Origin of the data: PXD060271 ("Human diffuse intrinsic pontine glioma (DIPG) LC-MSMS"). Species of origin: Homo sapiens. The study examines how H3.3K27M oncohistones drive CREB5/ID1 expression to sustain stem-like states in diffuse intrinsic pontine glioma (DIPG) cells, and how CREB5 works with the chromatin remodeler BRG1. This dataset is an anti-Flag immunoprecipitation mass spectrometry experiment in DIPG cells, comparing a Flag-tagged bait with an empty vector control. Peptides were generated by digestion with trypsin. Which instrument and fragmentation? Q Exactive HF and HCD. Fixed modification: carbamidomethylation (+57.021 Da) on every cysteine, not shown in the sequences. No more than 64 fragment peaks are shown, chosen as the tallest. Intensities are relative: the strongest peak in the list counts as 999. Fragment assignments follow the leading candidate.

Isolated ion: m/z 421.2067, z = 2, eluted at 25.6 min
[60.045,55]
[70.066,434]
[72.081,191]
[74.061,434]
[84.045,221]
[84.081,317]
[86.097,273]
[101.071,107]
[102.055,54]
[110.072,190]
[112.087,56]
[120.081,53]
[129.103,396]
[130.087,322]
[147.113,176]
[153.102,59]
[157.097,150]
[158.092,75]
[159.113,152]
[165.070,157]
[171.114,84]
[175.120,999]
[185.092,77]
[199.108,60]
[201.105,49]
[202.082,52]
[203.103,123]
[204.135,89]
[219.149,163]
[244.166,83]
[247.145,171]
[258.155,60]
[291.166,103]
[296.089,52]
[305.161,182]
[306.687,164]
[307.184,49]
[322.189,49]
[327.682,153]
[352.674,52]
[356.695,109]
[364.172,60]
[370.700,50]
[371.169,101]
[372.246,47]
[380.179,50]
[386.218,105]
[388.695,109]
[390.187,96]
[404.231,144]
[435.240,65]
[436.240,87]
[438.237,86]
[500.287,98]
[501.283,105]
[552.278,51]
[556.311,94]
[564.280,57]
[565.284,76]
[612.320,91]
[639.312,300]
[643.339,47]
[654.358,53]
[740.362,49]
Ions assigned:
| m/z | ion |
|---|---|
| 147.113 | y1+ |
| 204.135 | y2+ |
| 291.166 | y3+ |
| 438.237 | y4+ |
| 552.278 | y5+ |
| 639.312 | y6+ |
| 740.362 | y7+ |
| 203.103 | b2+ |
| 129.103 | y1-H2O+ |
| 130.087 | y1-NH3+ |
| 185.092 | b2-H2O+ |
| 74.061 | a1+ |
| 60.045 | imm(S) |
| 84.081 | imm(K-NH3) |
| 120.081 | imm(F) |
Rank 1: TTSNFSGK
Confidence: high, 99%
Modifications: none
Formula: C35H56N10O14
Theoretical neutral mass: 840.3977 Da
Precursor error: +1.3 ppm
Explained intensity: 30%
Order not shown by the fragments: none